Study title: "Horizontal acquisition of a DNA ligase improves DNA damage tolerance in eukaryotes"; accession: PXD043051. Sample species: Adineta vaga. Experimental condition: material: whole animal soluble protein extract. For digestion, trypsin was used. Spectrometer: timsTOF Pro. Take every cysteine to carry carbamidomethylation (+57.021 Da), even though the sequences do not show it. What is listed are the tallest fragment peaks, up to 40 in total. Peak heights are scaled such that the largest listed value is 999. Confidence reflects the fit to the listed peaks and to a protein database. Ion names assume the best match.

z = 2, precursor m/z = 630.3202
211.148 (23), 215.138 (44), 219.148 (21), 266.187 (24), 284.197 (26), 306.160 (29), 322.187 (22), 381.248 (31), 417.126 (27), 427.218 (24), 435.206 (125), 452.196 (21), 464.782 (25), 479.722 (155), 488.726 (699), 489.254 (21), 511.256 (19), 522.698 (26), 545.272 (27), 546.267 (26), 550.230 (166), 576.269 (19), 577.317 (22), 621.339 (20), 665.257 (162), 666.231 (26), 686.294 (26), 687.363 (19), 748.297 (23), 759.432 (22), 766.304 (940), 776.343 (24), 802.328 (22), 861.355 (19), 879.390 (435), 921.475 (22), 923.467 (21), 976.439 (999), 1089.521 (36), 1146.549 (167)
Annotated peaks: 306.160 [y2]; 435.206 [y3]; 550.230 [y4]; 665.257 [y5]; 766.304 [y6]; 879.390 [y7]; 976.439 [y8]; 488.726 [y8++]; 1089.521 [y9]; 545.272 [y9++]; 1146.549 [y10]; 284.197 [b3]; 381.248 [b4]; 748.297 [y6-H2O]; 479.722 [y8-H2O++]; 266.187 [b3-H2O]; 215.138 [internal LT]; 427.218 [internal PLTD]
Peptide: IGLPLTDDEMR
How sure: very strong, 99%
Molecular formula: C53H90N14O19S
Share of listed intensity explained: 89%
Bond coverage: 9 of 10
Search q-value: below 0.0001
Order taken from the database: M10-R11